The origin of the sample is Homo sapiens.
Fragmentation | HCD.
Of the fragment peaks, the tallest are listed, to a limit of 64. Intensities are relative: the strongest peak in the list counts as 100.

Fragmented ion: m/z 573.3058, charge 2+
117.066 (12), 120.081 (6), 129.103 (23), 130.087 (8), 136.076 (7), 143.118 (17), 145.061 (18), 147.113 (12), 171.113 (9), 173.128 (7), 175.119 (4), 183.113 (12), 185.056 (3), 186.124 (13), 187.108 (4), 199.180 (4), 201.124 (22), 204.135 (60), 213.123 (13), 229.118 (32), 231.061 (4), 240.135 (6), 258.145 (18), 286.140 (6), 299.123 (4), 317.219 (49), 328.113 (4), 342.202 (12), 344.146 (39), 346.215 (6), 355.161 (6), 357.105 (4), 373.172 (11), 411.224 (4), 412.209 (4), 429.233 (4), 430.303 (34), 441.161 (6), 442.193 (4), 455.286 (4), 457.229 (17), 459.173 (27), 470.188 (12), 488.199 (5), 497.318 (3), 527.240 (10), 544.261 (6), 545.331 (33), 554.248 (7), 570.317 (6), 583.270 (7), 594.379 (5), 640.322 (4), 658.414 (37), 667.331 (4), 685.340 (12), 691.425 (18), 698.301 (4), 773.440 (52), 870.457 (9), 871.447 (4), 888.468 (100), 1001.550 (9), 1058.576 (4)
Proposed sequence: SGLDDLDLLGK (prob. 0.99)
Mods: none | Molecular formula: C49H84N12O19 | Protein: ADP-ribosylation factor-binding protein GGA1 (GGA1, Q9UJY5) | Protein positions: 418-428 | Organism: Homo sapiens
Interpreted peaks: 147.11 -> y1; 204.14 -> y2; 317.22 -> y3; 430.30 -> y4; 545.33 -> y5; 658.41 -> y6; 773.44 -> y7; 888.47 -> y8; 1001.55 -> y9; 1058.58 -> y10; 145.06 -> b2; 258.15 -> b3; 373.17 -> b4; 488.20 -> b5; 129.10 -> y1-H2O; 130.09 -> y1-NH3; 186.12 -> y2-H2O; 187.11 -> y2-NH3; 870.46 -> y8-H2O; 871.45 -> y8-NH3; 240.14 -> b3-H2O; 355.16 -> b4-H2O; 470.19 -> b5-H2O; 583.27 -> b6-H2O; 698.30 -> b7-H2O; 117.07 -> a2; 143.12 -> internal-GL-CO; 171.11 -> internal-GL; 201.12 -> internal-LD-CO; 229.12 -> internal-LD; 231.06 -> internal-DD; 286.14 -> internal-GLD; 342.20 -> internal-LDL; 344.15 -> internal-LDD; 455.29 -> internal-LDLL; 457.23 -> internal-LDDL; 459.17 -> internal-DDLD